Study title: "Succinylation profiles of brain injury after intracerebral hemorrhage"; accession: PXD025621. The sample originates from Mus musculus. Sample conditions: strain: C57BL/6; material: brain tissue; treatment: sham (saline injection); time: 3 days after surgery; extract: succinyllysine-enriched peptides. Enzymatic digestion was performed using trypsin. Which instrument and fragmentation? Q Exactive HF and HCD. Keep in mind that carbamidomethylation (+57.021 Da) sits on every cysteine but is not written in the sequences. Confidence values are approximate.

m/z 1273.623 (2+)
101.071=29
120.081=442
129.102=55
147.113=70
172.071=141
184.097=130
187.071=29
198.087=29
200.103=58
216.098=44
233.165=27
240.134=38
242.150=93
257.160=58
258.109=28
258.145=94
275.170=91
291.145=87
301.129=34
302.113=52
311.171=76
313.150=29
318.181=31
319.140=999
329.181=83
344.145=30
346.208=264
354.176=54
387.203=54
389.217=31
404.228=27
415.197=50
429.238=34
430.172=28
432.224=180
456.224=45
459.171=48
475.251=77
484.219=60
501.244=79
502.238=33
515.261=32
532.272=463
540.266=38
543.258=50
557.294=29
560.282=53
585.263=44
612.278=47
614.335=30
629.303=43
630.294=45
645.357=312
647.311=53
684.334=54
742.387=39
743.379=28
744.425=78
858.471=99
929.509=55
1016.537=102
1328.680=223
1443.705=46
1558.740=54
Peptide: NGFIQSLK(succ)DDPSQSANVLGEAQK
ID confidence: 99%
Modifications: succinylation on K8
Molecular formula: C108H172N30O41
Share of listed intensity explained: 86%
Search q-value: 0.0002
Taxon: Staphylococcus aureus
Residues the ladder does not order: N1-G2, L7-K8, P11-Q13
Marked peaks:
mz,ion
101.071,imm Q
120.081,imm F
129.102,y1-H2O
147.113,y1
172.071,b2
187.071,int. GE
198.087,int. QS-H2O
200.103,int. AQ
216.098,int. QS
242.150,int. IQ
257.160,y2-H2O
258.109,int. GEA
258.145,y2-NH3
275.170,y2
291.145,a3
301.129,b3-H2O
302.113,b3-NH3
313.150,int. PSQ
318.181,int. GFI
319.140,b3
329.181,y3-NH3
344.145,int. K(succ)D
346.208,y3
389.217,int. FIQ
404.228,a4
415.197,b4-NH3
429.238,int. SLK(succ)
432.224,b4
459.171,int. K(succ)DD
475.251,y4
532.272,y5
543.258,b5-NH3
557.294,int. QSLK(succ)
560.282,b5
585.263,int. PSQSAN
629.303,b6-H2O
630.294,b6-NH3
645.357,y6
647.311,b6
742.387,b7-H2O
743.379,b7-NH3
744.425,y7
858.471,y8
929.509,y9
1016.537,y10
1328.680,y13
1443.705,y14
1558.740,y15